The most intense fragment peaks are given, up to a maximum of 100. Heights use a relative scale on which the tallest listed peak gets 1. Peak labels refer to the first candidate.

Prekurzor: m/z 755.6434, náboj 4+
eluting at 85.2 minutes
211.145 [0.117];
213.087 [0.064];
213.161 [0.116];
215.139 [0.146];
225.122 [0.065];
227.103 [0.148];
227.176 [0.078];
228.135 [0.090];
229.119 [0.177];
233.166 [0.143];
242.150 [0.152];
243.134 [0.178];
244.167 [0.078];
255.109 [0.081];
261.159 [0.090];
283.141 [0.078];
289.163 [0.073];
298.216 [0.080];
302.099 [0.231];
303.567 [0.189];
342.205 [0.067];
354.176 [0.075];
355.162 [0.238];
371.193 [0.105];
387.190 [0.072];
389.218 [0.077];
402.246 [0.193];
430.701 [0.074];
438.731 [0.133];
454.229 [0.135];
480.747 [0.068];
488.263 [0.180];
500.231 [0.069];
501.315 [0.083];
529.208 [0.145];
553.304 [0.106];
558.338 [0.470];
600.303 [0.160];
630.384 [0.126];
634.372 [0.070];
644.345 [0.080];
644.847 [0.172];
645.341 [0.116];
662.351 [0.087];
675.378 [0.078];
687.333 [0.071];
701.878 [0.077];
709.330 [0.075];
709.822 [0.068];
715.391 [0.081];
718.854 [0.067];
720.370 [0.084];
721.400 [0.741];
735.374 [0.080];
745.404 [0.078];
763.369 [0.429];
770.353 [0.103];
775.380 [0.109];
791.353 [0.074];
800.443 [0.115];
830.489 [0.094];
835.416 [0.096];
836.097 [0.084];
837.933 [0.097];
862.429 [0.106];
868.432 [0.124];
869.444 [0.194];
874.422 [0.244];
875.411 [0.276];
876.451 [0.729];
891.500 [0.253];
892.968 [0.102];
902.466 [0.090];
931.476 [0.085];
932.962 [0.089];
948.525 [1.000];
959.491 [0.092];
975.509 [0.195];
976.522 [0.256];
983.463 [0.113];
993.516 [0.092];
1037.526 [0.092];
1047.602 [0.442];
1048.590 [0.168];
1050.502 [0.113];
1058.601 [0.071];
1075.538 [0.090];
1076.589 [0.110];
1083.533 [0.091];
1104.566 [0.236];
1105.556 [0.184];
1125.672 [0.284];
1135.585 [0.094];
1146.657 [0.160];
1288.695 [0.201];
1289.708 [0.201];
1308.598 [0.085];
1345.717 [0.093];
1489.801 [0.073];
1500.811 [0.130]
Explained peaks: 289.163 is y(2) | 402.246 is y(3) | 501.315 is y(4) | 558.338 is y(5) | 721.400 is y(6) | 891.500 is y(8) | 948.525 is y(9) | 1047.602 is y(10) | 1146.657 is y(11) | 1500.811 is y(14) | 837.933 is y(15)^2+ | 600.303 is b(5) | 763.369 is b(6) | 876.451 is b(7) | 975.509 is b(8) | 1104.566 is b(9) | 1345.717 is b(11) | 892.968 is y(16)-18^2+ | 735.374 is a(6) | 228.135 is internal-GGI | 342.205 is internal-LVE | 355.162 is internal-PEQ | 371.193 is internal-EIQ | 454.229 is internal-PEQV | 529.208 is internal-QC(pam)PE
Suggested sequence: LM(ox)EPIYLVEIQC(pam)PEQVVGGIYGVLNR
Match confidence: near certain, 99%
Formula: C136H219N33O40S2 | Mass error: -3.8 ppm | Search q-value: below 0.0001 | Observed mass: 3018.544 Da | Order not fixed by the main ion series: L1-I5, I10-Q11, P13-Q15, G19-I20, N25-R26

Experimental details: Material from Bos taurus was analysed. The sample: strain: German Holstein; material: kidney cortex and medulla; medium: total mixed ration, 15% crude protein. The protease here was trypsin. Mass spectrometer used: Q Exactive HF.